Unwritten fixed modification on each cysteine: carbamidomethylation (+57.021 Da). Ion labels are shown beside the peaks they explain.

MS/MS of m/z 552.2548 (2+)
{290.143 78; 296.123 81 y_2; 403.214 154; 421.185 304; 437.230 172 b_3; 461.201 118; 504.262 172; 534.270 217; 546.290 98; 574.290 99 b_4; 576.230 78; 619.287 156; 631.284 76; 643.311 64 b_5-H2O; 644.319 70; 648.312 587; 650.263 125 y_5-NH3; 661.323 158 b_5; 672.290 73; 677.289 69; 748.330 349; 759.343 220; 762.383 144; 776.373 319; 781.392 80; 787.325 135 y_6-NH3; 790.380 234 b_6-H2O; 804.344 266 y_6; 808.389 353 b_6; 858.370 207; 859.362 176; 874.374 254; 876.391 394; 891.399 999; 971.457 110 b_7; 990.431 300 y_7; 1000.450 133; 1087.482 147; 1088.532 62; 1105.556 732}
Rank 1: IWHHSFYN
Confidence: 99%
Molecular formula: C54H66N14O12 | Calculated monoisotopic mass: 1102.4985 Da | Precursor error: -3.1 ppm | Backbone bonds with an ion: 7 of 7 | Neutral mass: 1102.495 Da | Specificity: one end was not made by the enzyme | Residues whose order the peaks leave open: none

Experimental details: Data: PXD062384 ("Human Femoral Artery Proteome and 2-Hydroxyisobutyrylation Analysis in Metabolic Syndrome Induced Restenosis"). Species sampled: Homo sapiens. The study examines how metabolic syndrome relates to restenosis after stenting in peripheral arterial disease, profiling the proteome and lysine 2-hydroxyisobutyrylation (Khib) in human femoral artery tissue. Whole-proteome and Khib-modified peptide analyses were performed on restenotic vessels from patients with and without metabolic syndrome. Enzyme used for proteolysis: trypsin. Mass spectrometer: timsTOF Pro. Fragment m/z values are singly charged equivalents where a charge could be assigned, and as recorded otherwise.